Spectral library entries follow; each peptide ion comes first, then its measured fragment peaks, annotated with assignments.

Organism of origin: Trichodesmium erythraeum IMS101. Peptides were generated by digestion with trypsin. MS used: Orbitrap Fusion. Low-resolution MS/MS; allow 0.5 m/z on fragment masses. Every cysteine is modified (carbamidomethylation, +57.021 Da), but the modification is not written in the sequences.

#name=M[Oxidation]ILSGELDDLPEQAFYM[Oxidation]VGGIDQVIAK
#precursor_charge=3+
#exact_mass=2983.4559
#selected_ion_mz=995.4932
900.5 100 y(9); 355.2 79; 901.5 58 y(9) iso1; 1103.5 47 b(10); 999.5 43 y(10); 843.4 38 y(8); 990.4 38 b(9); 233.2 37 a(2); 1104.5 36 b(10) iso1; 426.2 35;
374.2 31 b(3); 261.2 30 b(2); 331.3 30 y(3); 1000.5 29 y(10) iso1; 558.3 29 y(5); 218.2 27 y(2); 570.3 27; 227.2 25; 673.3 25 y(6); 730.3 22;
343.2 21; 844.4 21 y(8) iso1; 1146.6 21 y(11); 311.2 21; 991.4 20 b(9) iso1; 244.2 20; 356.2 19; 1310.6 19; 1147.5 18 y(11) iso1; 573.3 18;
1245.6 18; 647.3 17 b(6); 1085.5 17 b(10)-H2O; 765.3 17 b(14)^2; 1309.6 17 y(12); 1246.6 16; 1082.6 16; 430.3 15 y(4); 136.1 15 immonium Y; 219.2 15;
972.4 14 b(9)-H2O; 1105.4 14; 760.3 14 b(7); 764.8 13; 545.2 13; 541.3 13 y(5)-NH3; 712.3 13; 230.1 13; 1039.5 13; 1086.5 13 b(10)-H2O iso1;
542.3 13; 458.2 12; 902.5 12; 147.1 12 y(1); 200.2 12; 786.4 12 y(7); 1083.6 12; 599.2 11; 883.4 11; 344.2 11;
357.2 11; 683.3 11; 525.3 11; 617.3 11
Match probability: 0.99

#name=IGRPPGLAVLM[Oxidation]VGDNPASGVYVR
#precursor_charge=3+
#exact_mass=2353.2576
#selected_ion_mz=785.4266
848.4 100 y(8); 849.4 72; 861.5 72 b(9); 1135.5 60; 762.4 58 b(8); 1134.5 53 y(11); 862.5 47 b(9) iso1; 962.5 40 y(9); 974.5 36 b(10); 833.5 36 a(9);
680.4 35 y(6); 1233.5 30 y(12); 963.5 30 y(9) iso1; 763.4 29 b(8) iso1; 593.3 27 y(5); 975.6 26 b(10) iso1; 751.4 25 y(7); 834.5 25; 431.3 23 b(9)^2; 1234.6 23 y(12) iso1;
681.4 21; 1077.5 20 y(10); 431.8 20; 946.6 20 a(10); 1195.5 20; 961.5 20; 437.2 20 y(3); 734.4 19 a(8) or y(7)-NH3; 561.3 19; 1136.5 19;
1121.6 18 b(11); 850.5 18; 327.2 17 b(3); 890.4 16; 175.1 16 y(1); 947.6 15; 1122.6 15 b(11) iso1; 1078.5 15 y(10) iso1; 561.8 15 b(11)^2; 764.5 15;
1057.5 14; 1108.5 14; 691.4 14 b(7); 263.1 13; 1117.5 12 y(11)-NH3; 261.1 12 b(5)^2; 562.3 12; 802.3 12 b(16)^2; 1118.5 12; 752.4 12 y(7) iso1;
803.4 12; 488.3 11; 438.2 11; 376.1 11; 690.3 11; 594.3 10 y(5) iso1; 863.5 10; 748.4 10; 649.4 10; 1030.7 10;
529.8 9; 1329.7 9; 360.2 9; 692.4 9
Match probability: 0.99